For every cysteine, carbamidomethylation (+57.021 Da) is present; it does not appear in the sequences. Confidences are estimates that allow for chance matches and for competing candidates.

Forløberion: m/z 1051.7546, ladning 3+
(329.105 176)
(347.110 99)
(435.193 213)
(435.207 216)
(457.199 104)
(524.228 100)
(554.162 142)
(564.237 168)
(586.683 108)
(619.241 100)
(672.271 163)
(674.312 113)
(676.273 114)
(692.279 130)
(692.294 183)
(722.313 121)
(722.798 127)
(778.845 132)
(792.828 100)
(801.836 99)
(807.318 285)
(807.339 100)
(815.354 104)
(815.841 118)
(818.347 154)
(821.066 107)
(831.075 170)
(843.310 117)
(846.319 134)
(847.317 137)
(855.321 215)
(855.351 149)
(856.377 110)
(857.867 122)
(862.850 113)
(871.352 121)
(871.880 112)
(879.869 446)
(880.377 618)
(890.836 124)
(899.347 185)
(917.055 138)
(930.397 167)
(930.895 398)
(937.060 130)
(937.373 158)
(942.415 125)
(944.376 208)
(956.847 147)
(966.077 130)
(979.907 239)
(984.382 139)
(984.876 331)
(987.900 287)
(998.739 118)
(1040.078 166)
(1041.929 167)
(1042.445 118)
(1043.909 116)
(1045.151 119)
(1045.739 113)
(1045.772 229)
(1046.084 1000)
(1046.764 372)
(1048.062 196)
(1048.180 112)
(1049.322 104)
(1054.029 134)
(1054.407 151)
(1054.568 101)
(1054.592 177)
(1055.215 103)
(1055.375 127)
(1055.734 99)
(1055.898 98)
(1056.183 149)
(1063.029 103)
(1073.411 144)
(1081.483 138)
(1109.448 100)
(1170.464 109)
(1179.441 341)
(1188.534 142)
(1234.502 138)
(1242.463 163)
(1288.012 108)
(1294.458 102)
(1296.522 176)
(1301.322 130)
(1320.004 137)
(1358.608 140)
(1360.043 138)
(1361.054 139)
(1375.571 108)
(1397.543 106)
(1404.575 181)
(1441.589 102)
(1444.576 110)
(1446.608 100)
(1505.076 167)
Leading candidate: SDGSPAGDKEELGNSWQTDQDEDQECQK, fairly confident, 90%
Chemical formula: C125H189N37O57S
Error: -10.4 ppm
Backbone bonds with an ion: 16 of 27
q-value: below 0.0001
Neutral mass: 3152.242 Da
Residues the ladder does not order: S1-S4, P5-A6, G7-K9, G13-S15, Q20-D21, C26-K28
Peak assignments: 435.207 y3+ | 564.237 y4+ | 692.294 y5+ | 807.339 y6+ | 1179.441 y9+ | 1294.458 y10+ | 855.351 y13++ | 984.382 y16++ | 1320.004 y22++ | 347.110 b4+ | 815.354 b9+ | 944.376 b10+ | 1073.411 b11+ | 1444.576 b15+ | 722.798 b15++ | 815.841 b16++ | 879.869 b17++ | 930.397 b18++ | 987.900 b19++ | 1109.448 b21++ | 1360.043 b25++ | 846.319 y13-H2O++ | 329.105 b4-H2O+ | 871.352 b17-NH3++ | 1045.772 precursor-H2O+++ | 1046.084 precursor-NH3+++ | 880.377 b17++ iso1

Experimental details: Sample conditions: organism: Macaca fascicularis; material: sperm. Enzyme used for proteolysis: trypsin. Tandem mass spectra were obtained on timsTOF Pro.